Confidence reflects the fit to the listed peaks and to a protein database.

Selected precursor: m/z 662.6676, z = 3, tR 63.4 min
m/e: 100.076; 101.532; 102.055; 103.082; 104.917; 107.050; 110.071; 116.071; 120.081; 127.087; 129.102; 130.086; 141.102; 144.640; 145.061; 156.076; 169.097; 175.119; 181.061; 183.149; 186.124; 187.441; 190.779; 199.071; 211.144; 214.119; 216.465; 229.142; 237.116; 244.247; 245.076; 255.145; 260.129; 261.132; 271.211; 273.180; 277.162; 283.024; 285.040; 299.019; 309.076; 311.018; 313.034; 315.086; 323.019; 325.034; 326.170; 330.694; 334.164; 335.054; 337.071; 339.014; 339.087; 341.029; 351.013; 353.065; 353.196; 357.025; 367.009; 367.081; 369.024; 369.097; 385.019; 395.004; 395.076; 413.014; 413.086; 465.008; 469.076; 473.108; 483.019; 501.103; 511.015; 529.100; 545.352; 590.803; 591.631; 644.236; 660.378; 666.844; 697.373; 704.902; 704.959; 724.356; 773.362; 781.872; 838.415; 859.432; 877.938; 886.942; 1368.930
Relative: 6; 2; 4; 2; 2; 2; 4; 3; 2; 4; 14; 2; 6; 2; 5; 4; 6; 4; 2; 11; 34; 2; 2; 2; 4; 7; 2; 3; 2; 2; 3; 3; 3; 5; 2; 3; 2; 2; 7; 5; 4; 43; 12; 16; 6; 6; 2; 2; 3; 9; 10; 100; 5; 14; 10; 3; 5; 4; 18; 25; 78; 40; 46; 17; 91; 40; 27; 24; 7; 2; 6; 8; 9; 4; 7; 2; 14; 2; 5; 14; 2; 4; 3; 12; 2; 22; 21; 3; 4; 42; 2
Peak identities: 175.12 -> y1, 186.12 -> a2, 214.12 -> b2, 273.18 -> y4^2, 330.69 -> y5^2, 545.35 -> y4, 591.63 -> y15^3, 660.38 -> y5, 666.84 -> y11^2, 724.36 -> y12^2, 773.36 -> y13-17^2, 781.87 -> y13^2, 838.42 -> y14^2, 859.43 -> y7-17, 877.94 -> y15-18^2, 886.94 -> y15^2
Putative peptide: NVPLDDNQTITDDTRIR
Confidence: almost certain
Modifications: none
Calculated monoisotopic mass: 1984.9814 Da
Precursor mass error: -0.2 ppm
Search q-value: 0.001
Source protein: Phosphoglycerate kinase 1, chloroplastic (PGK1, Q9LD57)
Location: 102-118
Protein's organism: Arabidopsis thaliana
Observed mass: 1984.981 Da
Specificity: one end was not made by the enzyme

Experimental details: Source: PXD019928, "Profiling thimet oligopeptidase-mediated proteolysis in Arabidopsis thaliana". The biological source of the sample is Arabidopsis thaliana. Conditions of this sample: strain: Col-0; material: leaf (rosette); genotype: wild type; time: 6 weeks; extract: TCA/acetone extract, SCX peptide enrichment. The proteins were cleaved with trypsin. Acquired on Q Exactive HF-X.